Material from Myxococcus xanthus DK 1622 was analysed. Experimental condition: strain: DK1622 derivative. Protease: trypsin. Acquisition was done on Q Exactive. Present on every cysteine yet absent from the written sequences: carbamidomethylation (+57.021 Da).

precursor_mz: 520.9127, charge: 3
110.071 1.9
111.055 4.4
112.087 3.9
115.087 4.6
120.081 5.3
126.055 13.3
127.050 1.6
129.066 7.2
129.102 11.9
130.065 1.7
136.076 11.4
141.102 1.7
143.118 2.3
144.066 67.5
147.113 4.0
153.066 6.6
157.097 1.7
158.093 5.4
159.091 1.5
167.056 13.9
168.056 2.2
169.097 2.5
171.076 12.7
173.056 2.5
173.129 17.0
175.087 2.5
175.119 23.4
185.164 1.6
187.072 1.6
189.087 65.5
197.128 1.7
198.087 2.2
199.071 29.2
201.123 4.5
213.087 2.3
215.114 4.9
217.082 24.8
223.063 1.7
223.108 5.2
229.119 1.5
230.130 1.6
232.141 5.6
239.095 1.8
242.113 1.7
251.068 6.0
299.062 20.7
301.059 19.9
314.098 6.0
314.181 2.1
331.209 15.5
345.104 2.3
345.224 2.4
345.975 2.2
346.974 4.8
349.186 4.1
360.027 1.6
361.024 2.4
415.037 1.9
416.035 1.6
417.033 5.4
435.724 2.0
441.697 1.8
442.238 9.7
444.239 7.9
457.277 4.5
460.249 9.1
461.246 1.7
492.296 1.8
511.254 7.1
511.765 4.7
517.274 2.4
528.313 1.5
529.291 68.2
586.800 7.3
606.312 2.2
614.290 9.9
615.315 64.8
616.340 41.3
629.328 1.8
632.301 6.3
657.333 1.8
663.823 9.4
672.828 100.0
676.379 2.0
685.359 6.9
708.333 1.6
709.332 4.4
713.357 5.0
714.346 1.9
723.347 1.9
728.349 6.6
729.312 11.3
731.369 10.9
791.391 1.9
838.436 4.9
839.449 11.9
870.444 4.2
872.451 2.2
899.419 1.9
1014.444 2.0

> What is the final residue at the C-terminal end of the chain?
Arginine, R.

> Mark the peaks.
- R-NH3 immonium, 112.09
- int GV-CO, 129.10
- int GV, 157.10
- y1-NH3, 158.09
- int DG, 173.06
- y1, 175.12
- a2, 189.09
- b2-H2O, 199.07
- int VE-CO, 201.12
- y2-NH3, 215.11
- b2, 217.08
- int VE, 229.12
- y2, 232.14
- b3-H2O, 314.10
- y3-NH3, 314.18
- y3, 331.21
- int DGDG, 345.10
- y8-NH3(2+), 435.72
- y4-H2O, 442.24
- y8(2+), 444.24
- y4, 460.25
- y10(2+), 529.29
- y11(2+), 586.80
- y12-H2O(2+), 606.31
- y12(2+), 615.32
- y6, 616.34
- y13-H2O(2+), 663.82
- y13(2+), 672.83
- y7-H2O, 713.36
- y7-NH3, 714.35
- y14(2+), 723.35
- y7, 731.37
- y8-NH3, 870.44

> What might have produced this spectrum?
DTDGDGIRDGVEVGR
Conf.: 99%
Could also be: -

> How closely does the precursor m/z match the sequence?
Since the calculated m/z is 520.9131, the error works out to -0.8 ppm.

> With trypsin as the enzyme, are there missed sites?
Missed cleavages: 1; C-terminal to R8.